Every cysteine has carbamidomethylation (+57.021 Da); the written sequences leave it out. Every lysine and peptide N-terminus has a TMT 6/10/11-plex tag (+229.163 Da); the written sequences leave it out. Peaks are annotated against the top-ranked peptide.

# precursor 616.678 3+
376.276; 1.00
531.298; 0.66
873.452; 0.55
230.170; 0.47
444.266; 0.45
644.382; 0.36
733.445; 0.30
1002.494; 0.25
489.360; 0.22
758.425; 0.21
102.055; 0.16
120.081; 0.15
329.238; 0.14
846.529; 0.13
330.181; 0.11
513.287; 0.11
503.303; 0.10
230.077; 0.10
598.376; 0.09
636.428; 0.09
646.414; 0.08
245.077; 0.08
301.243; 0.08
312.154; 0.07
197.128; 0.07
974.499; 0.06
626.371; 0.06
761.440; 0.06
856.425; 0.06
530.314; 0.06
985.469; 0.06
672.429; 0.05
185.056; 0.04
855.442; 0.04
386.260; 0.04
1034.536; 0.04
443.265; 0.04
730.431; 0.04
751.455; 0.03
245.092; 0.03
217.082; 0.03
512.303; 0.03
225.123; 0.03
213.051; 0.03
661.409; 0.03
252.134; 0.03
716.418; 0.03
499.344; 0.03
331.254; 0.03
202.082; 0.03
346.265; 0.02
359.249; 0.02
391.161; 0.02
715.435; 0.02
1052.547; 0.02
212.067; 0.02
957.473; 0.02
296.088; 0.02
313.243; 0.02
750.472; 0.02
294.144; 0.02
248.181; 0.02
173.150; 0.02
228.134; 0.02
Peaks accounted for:
376.276,y1
531.298,b3
873.452,b6
230.170,intact tag
444.266,b2
644.382,b4
733.445,y4
1002.494,b7
489.360,y2
758.425,b5
102.055,imm(E)
120.081,imm(F)
329.238,b1
846.529,y5
513.287,b3-H2O
503.303,a3
230.077,internal ND
636.428,y3
245.077,internal DE
301.243,a1
974.499,a7
626.371,b4-H2O
856.425,b6-NH3
985.469,b7-NH3
855.442,b6-H2O
730.431,a5
245.092,internal N[-17.0265]F
217.082,internal DE-CO
716.418,y4-NH3
202.082,internal ND-CO
359.249,y1-NH3
715.435,y4-H2O
228.134,internal LN
Putative peptide: VDSLNDEIN[-17.0265]FLK
Confidence in the match: fair, 75%

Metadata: The sample was sourced from Homo sapiens. Conditions of this sample: material: esophageal biopsy; multiplexed: Barrett's esophagus, paired adjacent normal and non-Barrett's control biopsies. The protein sample was treated with trypsin for digestion. What were the spectra measured on? Q Exactive HF-X. The peak lists were processed by MaxQuant, which moves fragments of known charge to their 1+ m/z.